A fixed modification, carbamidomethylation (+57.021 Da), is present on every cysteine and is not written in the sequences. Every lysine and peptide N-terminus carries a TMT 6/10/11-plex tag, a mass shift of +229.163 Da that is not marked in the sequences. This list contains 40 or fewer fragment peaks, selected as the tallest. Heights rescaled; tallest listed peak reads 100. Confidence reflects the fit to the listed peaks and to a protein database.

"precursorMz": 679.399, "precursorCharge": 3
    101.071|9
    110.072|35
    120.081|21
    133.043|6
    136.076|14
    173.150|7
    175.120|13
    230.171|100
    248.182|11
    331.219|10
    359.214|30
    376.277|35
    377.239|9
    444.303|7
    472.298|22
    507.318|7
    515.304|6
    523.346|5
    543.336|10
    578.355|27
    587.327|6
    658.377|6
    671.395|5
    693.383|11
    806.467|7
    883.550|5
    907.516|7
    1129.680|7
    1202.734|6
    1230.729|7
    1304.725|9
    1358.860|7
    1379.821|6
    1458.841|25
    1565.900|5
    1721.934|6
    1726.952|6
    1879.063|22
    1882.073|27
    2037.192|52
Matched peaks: 376.277 [y1 +K], 507.318 [y2 +M], 578.355 [y3 +A], 693.383 [y4 +D], 806.467 [y5 +I], 907.516 [y6 +T], 359.214 [b1 +E], 472.298 [b2 +L], 658.377 [b3 +W], 1129.680 [b5 +NK], 1230.729 [b6 +T], 1458.841 [b8 +ID], 331.219 [a1], 444.303 [a2], 1202.734 [a6], 230.171 [intact tag]
Proposed sequence: ELWNKTIDAMK, 0.99
Modified residues: only the fixed ones | Molecular formula: C84[13C]12H157N18[15N]3O24S | Calculated mass: 2035.1745 Da | Matched intensity: 51% | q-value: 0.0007 | From protein: Probable ribosome biogenesis protein RLP24 (RSL24D1, Q9UHA3) | Protein positions: 84-94 | Taxon: Homo sapiens | Observed mass: 2035.175 Da | Order taken from the database: N4-K5

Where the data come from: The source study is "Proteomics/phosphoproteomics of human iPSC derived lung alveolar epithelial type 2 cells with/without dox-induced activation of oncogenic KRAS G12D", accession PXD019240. Organism: Homo sapiens. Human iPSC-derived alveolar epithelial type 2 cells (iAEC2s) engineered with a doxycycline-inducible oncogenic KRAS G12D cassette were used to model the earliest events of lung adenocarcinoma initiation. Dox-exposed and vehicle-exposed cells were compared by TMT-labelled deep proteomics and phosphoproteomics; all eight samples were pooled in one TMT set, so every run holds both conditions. Experimental condition: strain: iPSC line with NKX2-1 GFP and SFTPC tdTomato reporters; material: iPSC-derived alveolar epithelial type 2 cells; genotype: doxycycline-inducible KRAS G12D in AAVS1; extract: whole proteome; tmt mix: doxycycline vs vehicle. Proteins were subjected to digestion with trypsin. MS instrument: Q Exactive HF-X. Charge deconvolution was applied to those fragments whose charge was readable.